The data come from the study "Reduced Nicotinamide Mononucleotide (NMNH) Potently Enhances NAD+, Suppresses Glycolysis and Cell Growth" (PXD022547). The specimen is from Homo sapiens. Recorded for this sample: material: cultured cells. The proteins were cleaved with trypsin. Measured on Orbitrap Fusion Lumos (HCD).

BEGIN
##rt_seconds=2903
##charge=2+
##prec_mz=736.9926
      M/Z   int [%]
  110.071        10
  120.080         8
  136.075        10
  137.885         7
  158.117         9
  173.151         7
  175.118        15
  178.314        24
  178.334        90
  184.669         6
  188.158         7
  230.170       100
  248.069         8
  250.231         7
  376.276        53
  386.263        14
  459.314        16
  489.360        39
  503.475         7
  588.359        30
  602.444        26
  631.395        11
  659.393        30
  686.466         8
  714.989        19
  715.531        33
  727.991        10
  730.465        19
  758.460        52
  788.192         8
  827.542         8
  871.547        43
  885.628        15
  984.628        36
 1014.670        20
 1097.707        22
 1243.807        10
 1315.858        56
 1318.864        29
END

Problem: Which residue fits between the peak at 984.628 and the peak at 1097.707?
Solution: Difference 113.079, in line with leucine or isoleucine (L/I) (residue mass 113.084).

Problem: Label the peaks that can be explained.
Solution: y1 at 376.28 | y2 at 489.36 | y3 at 602.44 | y4 at 715.53 | y6 at 885.63 | y7 at 1014.67 | y8++ at 686.47 | b2 at 459.31 | b3 at 588.36 | b4 at 659.39 | b5 at 758.46 | b6 at 871.55 | b7 at 984.63 | b8 at 1097.71 | a4 at 631.40 | a5 at 730.47 | parent-H2O++ at 727.99 | intact tag at 230.17

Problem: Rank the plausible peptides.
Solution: TK(tmt)EAVLLLK(tmt)
How sure: 99%

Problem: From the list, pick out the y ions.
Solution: y1, y2, y3, y4, y6, y7 and y8.